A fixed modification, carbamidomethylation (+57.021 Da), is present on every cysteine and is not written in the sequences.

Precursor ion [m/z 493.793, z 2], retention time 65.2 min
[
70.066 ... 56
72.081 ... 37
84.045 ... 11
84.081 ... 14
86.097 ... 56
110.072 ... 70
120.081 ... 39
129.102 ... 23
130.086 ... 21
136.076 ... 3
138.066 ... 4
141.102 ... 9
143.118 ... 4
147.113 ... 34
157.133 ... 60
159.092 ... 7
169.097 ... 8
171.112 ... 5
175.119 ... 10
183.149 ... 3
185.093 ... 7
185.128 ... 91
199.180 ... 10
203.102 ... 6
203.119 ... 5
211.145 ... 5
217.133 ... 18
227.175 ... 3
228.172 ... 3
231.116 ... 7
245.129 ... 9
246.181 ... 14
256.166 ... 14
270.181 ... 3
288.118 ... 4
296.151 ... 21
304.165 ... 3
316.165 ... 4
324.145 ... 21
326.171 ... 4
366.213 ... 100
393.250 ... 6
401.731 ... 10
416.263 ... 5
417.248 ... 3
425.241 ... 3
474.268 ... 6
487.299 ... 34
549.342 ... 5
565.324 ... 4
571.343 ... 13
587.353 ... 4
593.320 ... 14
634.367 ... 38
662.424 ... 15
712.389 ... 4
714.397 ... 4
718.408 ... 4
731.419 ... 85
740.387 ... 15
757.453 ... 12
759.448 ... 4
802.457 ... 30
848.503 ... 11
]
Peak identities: 175.119: y1 +R; 416.263: y3 +QI; 487.299: y4 +A; 634.367: y5 +F; 731.419: y6 +P; 366.213: y6++; 802.457: y7 +A; 401.731: y7++; 185.128: b2 +AL; 256.166: b3 +A; 714.397: y6-NH3; 157.133: a2; 228.172: a3; 141.102: int(AP-CO); 169.097: int(AP); 217.133: int(PF-CO); 245.129: int(PF); 316.165: int(APF); 70.066: Imm-P; 84.045: Imm-Q-NH3; 86.097: Imm-L/I; 120.081: Imm-F
Shortlist:
#1 ALAPFAQIR (75%)
#2 ALAPFAQLR (20%)

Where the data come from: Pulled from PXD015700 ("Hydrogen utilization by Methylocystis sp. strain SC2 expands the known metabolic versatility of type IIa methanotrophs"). Sample origin: Methylocystis hydrogenophila. Recorded for this sample: strain: SC2; material: cells. Proteolysis was carried out with trypsin. The instrument used was Q Exactive.